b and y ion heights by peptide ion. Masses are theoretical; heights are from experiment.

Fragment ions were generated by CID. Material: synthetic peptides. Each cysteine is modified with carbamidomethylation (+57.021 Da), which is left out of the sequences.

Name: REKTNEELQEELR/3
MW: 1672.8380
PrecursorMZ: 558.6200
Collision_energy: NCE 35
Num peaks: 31
175.119 5 y_1
258.150 1 b_4^2+
286.151 6 b_2
288.203 19 y_2
315.172 5 b_5^2+
337.677 4 y_5^2+
379.693 6 b_6^2+
394.219 11 y_6^2+
414.246 3 b_3
417.246 26 y_3
444.215 35 b_7^2+
458.740 7 y_7^2+
500.757 59 b_8^2+
515.294 32 b_4
523.262 6 y_8^2+
546.288 100 y_4
564.786 3 b_9^2+
580.283 2 y_9^2+
629.337 25 b_5
630.807 10 y_10^2+
674.347 59 y_5
693.828 16 b_11^2+
694.854 16 y_11^2+
750.370 21 b_12^2+
758.379 10 b_6
759.376 10 y_12^2+
787.431 17 y_6
887.422 13 b_7
916.473 9 y_7
1000.506 5 b_8
1045.516 2 y_8

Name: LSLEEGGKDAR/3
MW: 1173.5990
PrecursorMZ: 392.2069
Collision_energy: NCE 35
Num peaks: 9
201.123 12 b_2
246.156 13 y_2
302.164 4 y_6^2+
366.685 5 y_7^2+
431.207 9 y_8^2+
465.232 7 b_9^2+
487.749 100 y_9^2+
489.278 4 y_4
531.265 73 y_10^2+

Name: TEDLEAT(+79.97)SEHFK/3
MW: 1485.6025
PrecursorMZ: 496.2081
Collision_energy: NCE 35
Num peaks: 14
231.098 25 b_2
294.181 3 y_2
324.161 3 y_5^2+
346.124 7 b_3
431.240 3 y_3
450.187 8 y_7^2+
459.209 5 b_4
514.708 2 y_8^2+
560.283 2 y_4
571.250 15 y_9^2+
588.251 5 b_5
628.763 100 y_10^2+
647.315 3 y_5
693.285 8 y_11^2+

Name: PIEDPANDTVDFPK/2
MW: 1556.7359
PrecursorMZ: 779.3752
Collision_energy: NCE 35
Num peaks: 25
244.166 4 y_2
340.187 10 b_3
391.234 17 y_3
455.214 53 b_4
506.261 7 y_4
552.266 10 b_5
605.329 4 y_5
609.786 2 y_11^2+
623.304 3 b_6
674.307 2 y_12^2+
706.377 14 y_6
730.849 3 y_13^2+
737.346 4 b_7
821.404 7 y_7
852.373 8 b_8
935.447 7 y_8
953.421 1 b_9
1006.484 5 y_9
1052.490 2 b_10
1103.537 100 y_10
1167.516 20 b_11
1218.564 26 y_11
1314.585 8 b_12
1347.606 29 y_12
1460.690 1 y_13

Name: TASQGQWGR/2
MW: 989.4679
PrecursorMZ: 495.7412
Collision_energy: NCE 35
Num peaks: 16
173.092 14 b_2
175.119 5 y_1
232.140 11 y_2
260.124 4 b_3
366.183 4 y_6^2+
388.183 7 b_4
409.699 100 y_7^2+
418.220 22 y_3
445.204 9 b_5
546.278 10 y_4
573.263 6 b_6
603.300 42 y_5
731.358 14 y_6
759.342 5 b_7
816.363 2 b_8
818.390 44 y_7

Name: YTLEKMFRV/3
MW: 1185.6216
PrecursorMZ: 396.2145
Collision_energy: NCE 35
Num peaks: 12
265.118 19 b_2
274.187 1 y_2
276.652 5 y_4^2+
340.699 6 y_5^2+
378.202 2 b_3
405.221 3 y_6^2+
421.256 8 y_3
461.763 100 y_7^2+
507.245 1 b_4
512.286 39 y_8^2+
552.296 5 y_4
635.340 1 b_5

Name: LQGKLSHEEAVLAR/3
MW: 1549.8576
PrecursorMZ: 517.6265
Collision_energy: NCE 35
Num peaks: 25
175.119 2 y_1
229.658 6 y_4^2+
242.150 10 b_2
246.156 2 y_2
299.171 1 b_3
359.240 9 y_3
382.724 4 b_7^2+
447.246 9 b_8^2+
458.309 6 y_4
462.749 3 y_8^2+
506.265 40 y_9^2+
511.767 12 b_9^2+
529.346 9 y_5
547.285 5 b_10^2+
562.807 7 y_10^2+
596.820 4 b_11^2+
626.854 2 y_11^2+
627.382 2 b_6
653.362 3 b_12^2+
655.365 100 y_12^2+
658.388 11 y_6
688.880 1 b_13^2+
719.394 5 y_13^2+
764.441 4 b_7
787.431 7 y_7

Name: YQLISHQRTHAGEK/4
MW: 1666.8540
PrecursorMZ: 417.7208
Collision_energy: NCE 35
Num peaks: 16
147.113 3 y_1
181.096 6 y_5^3+
292.129 14 b_2
355.185 2 y_9^3+
384.195 5 y_10^3+
399.714 1 y_7^2+
404.214 2 y_4
405.213 4 b_3
459.585 100 y_12^3+
463.744 4 y_8^2+
502.271 7 y_13^3+
507.923 3 b_13^3+
513.778 3 b_8^2+
532.273 3 y_9^2+
575.789 18 y_10^2+
632.831 3 b_10^2+

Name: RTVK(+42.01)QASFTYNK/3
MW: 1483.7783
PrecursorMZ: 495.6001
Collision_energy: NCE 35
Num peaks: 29
258.156 4 b_2
261.156 5 y_2
263.137 3 y_4^2+
264.169 39 b_4^2+
328.198 55 b_5^2+
336.671 10 y_5^2+
357.224 10 b_3
363.716 100 b_6^2+
380.187 14 y_6^2+
407.233 67 b_7^2+
415.706 14 y_7^2+
424.219 19 y_3
479.735 11 y_8^2+
480.767 12 b_8^2+
525.267 33 y_4
527.330 30 b_4
531.291 20 b_9^2+
564.788 5 y_9^2+
612.822 9 b_10^2+
614.322 7 y_10^2+
655.389 29 b_5
669.844 20 b_11^2+
672.335 46 y_5
726.426 15 b_6
759.367 77 y_6
813.458 15 b_7
830.404 17 y_7
958.463 9 y_8
960.526 1 b_8

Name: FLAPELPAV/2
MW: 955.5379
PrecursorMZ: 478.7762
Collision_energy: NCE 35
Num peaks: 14
189.123 7 y_2
261.160 32 b_2
286.176 82 y_3
332.197 49 b_3
399.260 35 y_4
429.250 29 b_4
528.303 1 y_5
558.292 8 b_5
625.356 49 y_6
671.376 100 b_6
696.393 12 y_7
768.429 7 b_7
809.477 4 y_8
839.466 44 b_8

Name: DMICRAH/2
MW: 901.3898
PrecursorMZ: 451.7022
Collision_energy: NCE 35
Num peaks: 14
156.077 28 y_1
227.114 4 y_2
247.075 46 b_2
272.126 4 y_4^2+
328.668 77 y_5^2+
360.159 9 b_3
374.167 10 b_6^2+
383.215 17 y_3
394.189 77 y_6^2+
520.189 2 b_4
543.246 100 y_4
656.330 61 y_5
676.291 8 b_5
747.328 52 b_6